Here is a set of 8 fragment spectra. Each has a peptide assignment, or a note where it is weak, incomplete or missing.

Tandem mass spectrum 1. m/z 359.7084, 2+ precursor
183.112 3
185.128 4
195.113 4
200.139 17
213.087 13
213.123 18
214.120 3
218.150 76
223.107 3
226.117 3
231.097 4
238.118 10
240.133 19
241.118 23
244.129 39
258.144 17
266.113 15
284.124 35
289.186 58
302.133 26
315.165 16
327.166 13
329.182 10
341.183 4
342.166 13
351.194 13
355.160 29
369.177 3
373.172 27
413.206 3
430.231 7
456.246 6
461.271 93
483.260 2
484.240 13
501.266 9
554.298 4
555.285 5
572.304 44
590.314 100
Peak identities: 218.150 -> y2, 289.186 -> y3, 590.314 -> y6, 200.139 -> b2, 329.182 -> b3, 430.231 -> b4, 501.266 -> b5, 572.304 -> b6, 183.112 -> b2-NH3, 413.206 -> b4-NH3, 483.260 -> b5-H2O, 484.240 -> b5-NH3, 554.298 -> b6-H2O, 351.194 -> prec-NH3++, 213.087 -> ET-H2O internal, 226.117 -> TAA-H2O internal, 231.097 -> ET internal, 244.129 -> TAA internal, 284.124 -> AET-H2O internal, 302.133 -> AET internal, 373.172 -> AETA internal
Peptide call: KAETAAK (98%)
Explained intensity: 63%
Precursor neutral mass: 717.402 Da

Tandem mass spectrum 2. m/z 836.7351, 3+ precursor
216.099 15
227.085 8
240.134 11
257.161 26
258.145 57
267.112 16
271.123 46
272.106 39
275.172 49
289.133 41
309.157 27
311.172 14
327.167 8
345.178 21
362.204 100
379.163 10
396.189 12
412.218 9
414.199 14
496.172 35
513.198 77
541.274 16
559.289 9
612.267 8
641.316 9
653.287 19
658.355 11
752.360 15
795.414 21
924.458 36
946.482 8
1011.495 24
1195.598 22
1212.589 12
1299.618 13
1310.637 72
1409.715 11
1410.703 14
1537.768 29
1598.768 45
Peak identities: 275.172 -> y2, 362.204 -> y3, 513.198 -> y4, 612.267 -> y5, 289.133 -> b2, 946.482 -> b8, 1212.589 -> b10, 1299.618 -> b11, 1598.768 -> b14, 257.161 -> y2-H2O, 258.145 -> y2-NH3, 345.178 -> y3-NH3, 496.172 -> y4-NH3, 271.123 -> b2-H2O, 272.106 -> b2-NH3, 216.099 -> NT internal, 311.172 -> PVN internal, 412.218 -> PVNT internal, 414.199 -> ADVQ internal, 559.289 -> PVNTF internal, 658.355 -> PVNTFV internal
Peptide call: C(+57.02)KPVNTFVHESLADVQAVC(+47.98)SQK (40%) / another sequence or form (60%)
Precursor neutral mass: 2507.183 Da

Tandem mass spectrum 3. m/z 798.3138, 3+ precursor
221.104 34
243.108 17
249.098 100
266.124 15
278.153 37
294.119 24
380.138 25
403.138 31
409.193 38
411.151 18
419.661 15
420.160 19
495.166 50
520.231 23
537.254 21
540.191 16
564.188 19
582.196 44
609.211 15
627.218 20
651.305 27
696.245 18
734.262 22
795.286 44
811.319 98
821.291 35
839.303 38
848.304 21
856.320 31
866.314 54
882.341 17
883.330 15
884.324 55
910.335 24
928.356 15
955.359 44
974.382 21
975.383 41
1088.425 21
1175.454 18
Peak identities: -
Peptide call: unknown
Precursor neutral mass: 2391.920 Da

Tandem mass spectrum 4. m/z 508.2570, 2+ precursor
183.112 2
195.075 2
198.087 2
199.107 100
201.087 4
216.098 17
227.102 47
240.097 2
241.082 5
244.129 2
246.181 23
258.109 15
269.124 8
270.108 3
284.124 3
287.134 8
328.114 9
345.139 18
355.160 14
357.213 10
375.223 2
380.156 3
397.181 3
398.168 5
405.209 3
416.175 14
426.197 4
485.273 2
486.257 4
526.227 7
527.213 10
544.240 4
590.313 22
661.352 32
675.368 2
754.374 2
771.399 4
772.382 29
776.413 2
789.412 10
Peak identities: 590.313 -> y5, 661.352 -> y6, 789.412 -> y7, 227.102 -> b2, 355.160 -> b3, 426.197 -> b4, 771.399 -> y7-H2O, 772.382 -> y7-NH3, 199.107 -> a2, 201.087 -> AE internal, 240.097 -> EQ-H2O internal, 244.129 -> DK internal, 258.109 -> EQ internal
Peptide call: (+26.02)-AEQAEADKK (30%) / another sequence or form (70%)
Precursor neutral mass: 1014.499 Da

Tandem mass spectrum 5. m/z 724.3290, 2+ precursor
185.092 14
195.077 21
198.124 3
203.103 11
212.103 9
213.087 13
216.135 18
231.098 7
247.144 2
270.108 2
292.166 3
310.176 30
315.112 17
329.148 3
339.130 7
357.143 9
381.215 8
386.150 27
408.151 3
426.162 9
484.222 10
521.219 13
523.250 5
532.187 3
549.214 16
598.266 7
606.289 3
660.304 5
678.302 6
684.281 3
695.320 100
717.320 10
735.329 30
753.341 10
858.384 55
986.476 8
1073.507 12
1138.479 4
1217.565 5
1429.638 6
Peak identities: 310.176 -> y2, 381.215 -> y3, 484.222 -> y4, 598.266 -> y5, 695.320 -> y6, 858.384 -> y7, 986.476 -> y8, 1073.507 -> y9, 1217.565 -> y11, 231.098 -> b2, 753.341 -> b7, 1138.479 -> b11, 292.166 -> y2-H2O, 213.087 -> b2-H2O, 270.108 -> b3-H2O, 357.143 -> b4-H2O, 735.329 -> b7-H2O, 203.103 -> a2, 198.124 -> SK-H2O internal, 212.103 -> PN internal, 216.135 -> SK internal, 315.112 -> PNC internal, 386.150 -> PNCA internal, 549.214 -> PNCAY internal
Peptide call: ETGSSKYPNCAYK (99%)
Explained intensity: 79%
Precursor neutral mass: 1446.643 Da

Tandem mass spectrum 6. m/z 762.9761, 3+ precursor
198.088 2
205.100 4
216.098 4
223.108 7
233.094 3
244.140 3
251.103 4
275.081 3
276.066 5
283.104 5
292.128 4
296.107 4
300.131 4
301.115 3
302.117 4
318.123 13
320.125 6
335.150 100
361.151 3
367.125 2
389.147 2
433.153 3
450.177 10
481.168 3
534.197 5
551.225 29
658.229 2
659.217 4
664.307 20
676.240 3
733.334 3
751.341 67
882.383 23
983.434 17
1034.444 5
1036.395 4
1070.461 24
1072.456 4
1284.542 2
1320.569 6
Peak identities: 335.150 -> y2, 450.177 -> y3, 551.225 -> y4, 664.307 -> y5, 751.341 -> y6, 882.383 -> y7, 983.434 -> y8, 1070.461 -> y9, 1320.569 -> y11, 301.115 -> b3, 676.240 -> b6, 318.123 -> y2-NH3, 433.153 -> y3-NH3, 534.197 -> y4-NH3, 733.334 -> y6-H2O, 283.104 -> b3-H2O, 658.229 -> b6-H2O, 659.217 -> b6-NH3, 198.088 -> TN-H2O internal, 205.100 -> TM-CO internal, 216.098 -> TN internal, 223.108 -> SY-CO internal, 233.094 -> TM internal, 251.103 -> SY internal, 275.081 -> NC(+57.02) internal, 276.066 -> DC(+57.02) internal, 292.128 -> YQ internal
Peptide call: N(+0.98)GQTNC(+57.02)YQSYSTMSITDC(+57.02)R (80%) / NGQTN(+0.98)C(+57.02)YQSYSTMSITDC(+57.02)R (10%)
The doubt is over which residue is modified.
Precursor neutral mass: 2285.906 Da

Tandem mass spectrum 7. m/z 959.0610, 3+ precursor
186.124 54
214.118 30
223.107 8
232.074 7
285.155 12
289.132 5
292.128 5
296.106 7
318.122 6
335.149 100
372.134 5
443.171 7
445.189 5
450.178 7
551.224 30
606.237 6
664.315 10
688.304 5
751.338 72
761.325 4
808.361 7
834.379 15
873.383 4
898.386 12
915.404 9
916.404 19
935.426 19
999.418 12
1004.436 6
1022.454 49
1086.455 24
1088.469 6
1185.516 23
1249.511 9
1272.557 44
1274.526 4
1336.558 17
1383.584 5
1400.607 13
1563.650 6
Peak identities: 335.149 -> y2, 450.178 -> y3, 551.224 -> y4, 664.315 -> y5, 751.338 -> y6, 898.386 -> y7, 999.418 -> y8, 1086.455 -> y9, 1249.511 -> y10, 1336.558 -> y11, 214.118 -> b2, 285.155 -> b3, 445.189 -> b4, 688.304 -> b6, 873.383 -> b8, 1088.469 -> b10, 318.122 -> y2-NH3, 834.379 -> y7-CH4SO, 935.426 -> y8-CH4SO, 1022.454 -> y9-CH4SO, 1185.516 -> y10-CH4SO, 1272.557 -> y11-CH4SO, 1400.607 -> y12-CH4SO, 761.325 -> b13-H2O++, 186.124 -> a2, 232.074 -> AC(+57.02) internal, 289.132 -> C(+57.02)K internal, 292.128 -> YQ internal
Peptide call: NVAC(+57.02)KN(+0.98)GQTNC(+57.02)YQSYSTM(+15.99)SITDC(+57.02)R (95%)
Explained intensity: 87%
Precursor neutral mass: 2874.161 Da

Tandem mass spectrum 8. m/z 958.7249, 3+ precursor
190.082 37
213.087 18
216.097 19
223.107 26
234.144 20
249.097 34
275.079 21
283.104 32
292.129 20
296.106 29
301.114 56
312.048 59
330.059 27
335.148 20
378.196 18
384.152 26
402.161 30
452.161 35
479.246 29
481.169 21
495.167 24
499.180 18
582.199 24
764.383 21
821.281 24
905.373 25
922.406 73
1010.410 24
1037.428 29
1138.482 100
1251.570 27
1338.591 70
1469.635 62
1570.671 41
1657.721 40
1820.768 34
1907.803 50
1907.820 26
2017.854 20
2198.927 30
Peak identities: 234.144 -> y2, 378.196 -> y4, 479.246 -> y5, 764.383 -> y7, 283.104 -> b3, 384.152 -> b4, 821.281 -> b7, 1469.635 -> y13-H2O, 1570.671 -> y14-H2O, 1657.721 -> y15-H2O, 1820.768 -> y16-H2O, 1907.803 -> y17-H2O, 2198.927 -> y19-H2O, 481.169 -> b5-NH3, 452.161 -> C(+57.02)YQ internal, 499.180 -> YSTM(+15.99) internal
Peptide call: N(-17.03)GQTNC(+57.02)YQSYSTM(+15.99)SITDC(+57.02)RETGSSK (30%) / NGQTN(-17.03)C(+57.02)YQSYSTM(+15.99)SITDC(+57.02)RETGSSK (5%) / another sequence or form (65%)
The doubt is over which residue is modified.
Precursor neutral mass: 2873.153 Da

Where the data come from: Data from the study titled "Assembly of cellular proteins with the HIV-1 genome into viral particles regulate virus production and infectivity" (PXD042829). Sample: Homo sapiens. The digest was prepared with trypsin. Instrument | Q Exactive. Processing: isotope clusters collapsed and converted to charge 1; other peaks left as measured.